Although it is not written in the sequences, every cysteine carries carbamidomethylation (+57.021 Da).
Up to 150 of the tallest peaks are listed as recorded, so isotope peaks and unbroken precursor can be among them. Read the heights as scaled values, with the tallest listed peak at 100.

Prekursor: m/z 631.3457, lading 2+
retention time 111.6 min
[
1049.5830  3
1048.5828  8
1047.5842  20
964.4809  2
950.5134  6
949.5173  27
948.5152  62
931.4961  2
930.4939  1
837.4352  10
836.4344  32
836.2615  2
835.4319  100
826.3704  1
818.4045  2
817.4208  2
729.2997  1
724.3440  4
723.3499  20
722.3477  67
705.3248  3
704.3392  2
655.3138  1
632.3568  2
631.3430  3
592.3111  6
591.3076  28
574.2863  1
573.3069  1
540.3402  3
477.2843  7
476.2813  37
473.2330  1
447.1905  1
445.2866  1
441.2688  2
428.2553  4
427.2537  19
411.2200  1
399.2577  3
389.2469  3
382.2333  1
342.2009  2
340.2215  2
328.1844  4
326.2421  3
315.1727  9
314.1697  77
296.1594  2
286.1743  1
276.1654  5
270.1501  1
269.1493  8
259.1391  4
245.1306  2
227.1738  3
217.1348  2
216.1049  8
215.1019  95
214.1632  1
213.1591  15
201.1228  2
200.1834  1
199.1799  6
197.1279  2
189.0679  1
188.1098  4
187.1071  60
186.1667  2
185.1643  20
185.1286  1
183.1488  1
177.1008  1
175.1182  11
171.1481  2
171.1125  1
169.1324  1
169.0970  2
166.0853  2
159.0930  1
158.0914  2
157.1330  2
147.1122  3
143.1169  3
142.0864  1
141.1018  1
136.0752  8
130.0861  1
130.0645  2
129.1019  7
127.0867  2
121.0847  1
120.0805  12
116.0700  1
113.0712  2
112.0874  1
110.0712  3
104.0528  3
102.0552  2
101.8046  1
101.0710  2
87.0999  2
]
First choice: DVVILMDSITR
Match probability: 99%
Next best: none found
Mods: none
Formula: C54H96N14O18S
Error: +1.6 ppm
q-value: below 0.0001
Protein: Transcription termination factor Rho (rho, A0ABM5M231)
Protein positions: 258-268
Organism: Bacillus atrophaeus
Stretches of unproven order: D1-V2
Ions assigned:
- 104.0528: imm(M)
- 112.0874: imm(R-NH3)
- 158.0914: y1-NH3
- 175.1182: y1
- 185.1643: internal VI-CO
- 186.1667: internal VI-CO M+1
- 187.1071: a2
- 188.1098: a2 M+1
- 199.1799: internal IL-CO
- 200.1834: internal IL-CO M+1
- 201.1228: internal SI
- 213.1591: internal VI
- 214.1632: internal VI M+1
- 215.1019: b2
- 216.1049: b2 M+1
- 217.1348: internal LM-CO
- 227.1738: internal IL
- 245.1306: internal LM
- 259.1391: y2-NH3
- 276.1654: y2
- 286.1743: a3
- 296.1594: y5++
- 314.1697: b3
- 315.1727: b3 M+1
- 326.2421: internal VIL
- 389.2469: y3
- 399.2577: a4
- 427.2537: b4
- 428.2553: b4 M+1
- 447.1905: internal LMDS
- 476.2813: y4
- 477.2843: y4 M+1
- 540.3402: b5
- 574.2863: y5-NH3
- 591.3076: y5
- 592.3111: y5 M+1
- 631.3430: precursor++
- 704.3392: y6-H2O
- 705.3248: y6-NH3
- 722.3477: y6
- 723.3499: y6 M+1
- 817.4208: y7-H2O
- 818.4045: y7-NH3
- 835.4319: y7
- 836.4344: y7 M+1
- 837.4352: y7 M+2
- 931.4961: y8-NH3
- 948.5152: y8
- 949.5173: y8 M+1
- 950.5134: y8 M+2
- 1047.5842: y9
- 1048.5828: y9 M+1
- 1049.5830: y9 M+2

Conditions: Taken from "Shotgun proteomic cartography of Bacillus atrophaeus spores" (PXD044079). The sample analysed here came from Bacillus atrophaeus ATCC 9372. Sample conditions: strain: ATCC 9372; material: spores; extract: SDS-PAGE single band, trypsin digest. The sample was digested using trypsin. Instrument = Q Exactive HF.